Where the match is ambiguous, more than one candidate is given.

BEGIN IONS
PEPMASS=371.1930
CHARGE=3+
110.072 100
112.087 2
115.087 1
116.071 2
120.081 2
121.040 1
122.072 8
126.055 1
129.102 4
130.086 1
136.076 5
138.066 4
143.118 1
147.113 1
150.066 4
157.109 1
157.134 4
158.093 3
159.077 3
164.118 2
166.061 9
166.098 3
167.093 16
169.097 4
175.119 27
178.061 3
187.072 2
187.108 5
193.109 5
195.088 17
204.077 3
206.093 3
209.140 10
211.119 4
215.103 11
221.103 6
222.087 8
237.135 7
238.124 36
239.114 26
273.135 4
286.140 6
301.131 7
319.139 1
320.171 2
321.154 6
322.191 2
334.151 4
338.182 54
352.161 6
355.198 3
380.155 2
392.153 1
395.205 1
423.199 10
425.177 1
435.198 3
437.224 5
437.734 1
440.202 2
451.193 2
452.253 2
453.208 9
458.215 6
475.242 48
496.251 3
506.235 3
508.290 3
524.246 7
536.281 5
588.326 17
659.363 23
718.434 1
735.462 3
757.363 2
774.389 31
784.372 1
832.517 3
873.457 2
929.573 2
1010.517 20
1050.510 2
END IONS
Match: THVDALHYR
Assignment confidence: confident
Modified residues: none; Chemical formula: C49H74N16O14; Intensity explained: 77%; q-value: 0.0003; Residues whose order the peaks leave open: none
Labelled peaks: imm. H 110.072 | imm. R-NH3 112.087 | imm. Y 136.076 | y1-H2O 157.109 | y1-NH3 158.093 | DA-CO internal 159.077 | y1 175.119 | DA internal 187.072 | VD-CO internal 187.108 | HV-CO internal 209.140 | a2 211.119 | VD internal 215.103 | b2-H2O 221.103 | HV internal 237.135 | y3^2 238.124 | b2 239.114 | HY-CO internal 273.135 | VDA internal 286.140 | HY internal 301.131 | b3-H2O 320.171 | y2-NH3 321.154 | b3 338.182 | HVD internal 352.161 | HVDA internal 423.199 | b4-H2O 435.198 | b4 453.208 | y3-NH3 458.215 | y3 475.242 | a5 496.251 | b5-H2O 506.235 | b5 524.246 | y4 588.326 | y5 659.363 | y6-NH3 757.363 | b7 774.389 | y7 873.457 | y8 1010.517

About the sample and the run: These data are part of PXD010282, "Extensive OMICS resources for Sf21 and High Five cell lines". Species in the dataset: Spodoptera frugiperda and Trichoplusia ni. The sample: strain: Sf21; material: cells; extract: tryptic peptides, high pH reversed-phase prefractionated; method: MaxQuant Andromeda peak list, HCD FTMS. The proteins had been digested by trypsin. Fragments with a clear isotope pattern were recalculated as singly charged ions.